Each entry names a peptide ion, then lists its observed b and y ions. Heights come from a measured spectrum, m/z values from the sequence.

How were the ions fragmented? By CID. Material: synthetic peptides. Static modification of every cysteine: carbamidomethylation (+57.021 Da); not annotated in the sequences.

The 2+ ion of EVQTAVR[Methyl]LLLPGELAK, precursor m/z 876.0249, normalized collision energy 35
331.2340 40 y3
512.8111 10 b9^2
517.2980 20 y5
529.2617 10 b5
562.3635 10 y10^2
569.3531 10 b10^2
611.8977 20 y11^2
614.3508 529 y6
628.3301 290 b6
647.4163 50 y12^2
697.9401 30 y13^2
710.9116 50 b13^2
727.4349 130 y7
761.9694 100 y14^2
767.4536 30 b14^2
798.4468 60 b7
802.9722 50 b15^2
811.5036 280 y15^2
840.5189 40 y8
911.5309 50 b8
953.6030 30 y9
1024.6150 210 b9
1123.7197 350 y10
1137.6990 999 b10
1222.7882 30 y11
1234.7518 20 b11
1291.7732 30 b12
1293.8253 30 y12
1394.8729 30 y13
1420.8158 120 b13
1533.8999 70 b14
1604.9370 130 b15

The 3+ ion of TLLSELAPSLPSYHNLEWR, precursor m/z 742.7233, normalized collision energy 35
215.1390 30 b2
245.6241 20 y3^2
328.2231 90 b3
359.1876 20 y5^2
361.1983 80 y2
415.2551 30 b4
490.2408 10 y3
509.2487 10 y7^2
544.2977 80 b5
601.2911 290 y9^2
603.3250 20 y4
657.3818 240 b6
701.3491 50 y11^2
717.3679 50 y5
728.4189 280 b7
749.8755 320 y12^2
785.3940 999 y13^2
841.9361 659 y14^2
854.4268 50 y6
906.4574 270 y15^2
949.9734 819 y16^2
1006.5154 819 y17^2
1017.4901 40 y7
1025.5878 20 b10
1026.5255 10 b18^2
1063.0575 10 y18^2
1104.5221 20 y8
1201.5748 130 y9

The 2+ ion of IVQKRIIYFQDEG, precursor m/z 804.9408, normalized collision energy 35
320.1089 20 y3
341.2183 30 b3
448.1674 110 y4
469.3133 10 b4
507.8266 10 b8^2
581.3608 30 b9^2
595.2358 190 y5
625.4144 100 b5
645.3901 230 b10^2
698.8646 100 y11^2
702.9036 999 b11^2
738.4985 180 b6
748.3988 80 y12^2
758.2991 360 y6
767.4248 569 b12^2
851.5825 939 b7
871.3832 50 y7
984.4673 20 y8
1014.6459 609 b8
1140.5684 110 y9
1161.7142 370 b9
1268.6633 70 y10
1289.7728 60 b10
1396.7219 40 y11
1404.7998 10 b11

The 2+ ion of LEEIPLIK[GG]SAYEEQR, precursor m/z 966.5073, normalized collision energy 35
303.1775 30 y2
372.1765 110 b3
432.2201 40 y3
485.2606 50 b4
561.2627 70 y4
562.7702 20 y8^2
582.3134 20 b5
619.3122 30 y9^2
695.3974 90 b6
724.3260 999 y5
780.9227 100 y12^2
795.3632 80 y6
808.4815 90 b7
845.4440 50 y13^2
882.3952 320 y7
909.9653 90 y14^2
1050.6194 90 b8
1124.5331 320 y8
1137.6514 20 b9
1208.6885 30 b10
1237.6172 100 y9
1350.7012 20 y10
1371.7518 20 b11
1447.7540 509 y11
1500.7944 10 b12
1629.8370 10 b13

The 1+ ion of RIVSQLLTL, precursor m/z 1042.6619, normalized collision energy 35
369.2609 60 b3
456.2929 170 b4
584.3515 290 b5
697.4355 300 b6
810.5196 579 b7
886.5608 30 y8
911.5673 999 b8

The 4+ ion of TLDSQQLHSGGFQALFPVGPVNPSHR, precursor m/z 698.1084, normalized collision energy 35
215.1390 100 b2
432.2278 200 y8^2
496.2627 100 y4
530.2883 899 y10^2
603.8226 500 y11^2
610.3056 200 y5
636.3044 200 b12^2
660.3646 300 y12^2
668.6782 200 y19^3
673.3151 100 b6
735.8522 599 b14^2
759.9124 200 y14^2
792.3943 400 b15^2
806.4268 300 y7
820.7559 999 y23^3
863.4482 300 y8
865.9285 200 b16^2
896.7929 200 y25^3
1059.5695 500 y10

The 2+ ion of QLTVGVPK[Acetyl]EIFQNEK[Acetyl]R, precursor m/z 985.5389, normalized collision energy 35
345.2245 10 y2
474.2671 20 y3
499.2875 10 b5
553.2855 30 y8^2
588.3100 50 y4
598.3559 50 b6
686.8646 170 y10^2
716.3686 40 y5
736.3988 10 y11^2
764.9095 30 y12^2
813.4303 70 b14^2
814.4437 40 y13^2
863.4370 160 y6
864.9676 70 y14^2
865.5142 40 b8
921.5096 40 y15^2
976.5211 370 y7
1105.5636 60 y8
1107.6409 30 b10
1275.6692 10 y9
1372.7219 999 y10
1382.7678 20 b12
1471.7904 30 y11
1528.8118 120 y12
1627.8802 20 y13
1728.9279 10 y14
1795.9589 10 b15

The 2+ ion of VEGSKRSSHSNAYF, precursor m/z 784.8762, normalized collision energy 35
329.1496 20 y2
585.2865 70 b11^2
620.8051 340 b12^2
642.3100 20 y11^2
657.3679 30 b6
670.8207 180 y12^2
702.3367 999 b13^2
735.3420 30 y13^2
738.3206 40 y6
744.3999 20 b7
825.3526 10 y7
831.4319 30 b8
912.3846 20 y8
968.4908 140 b9
1055.5228 30 b10
1068.4857 30 y9
1169.5658 10 b11
1240.6029 10 b12
1340.6342 10 y12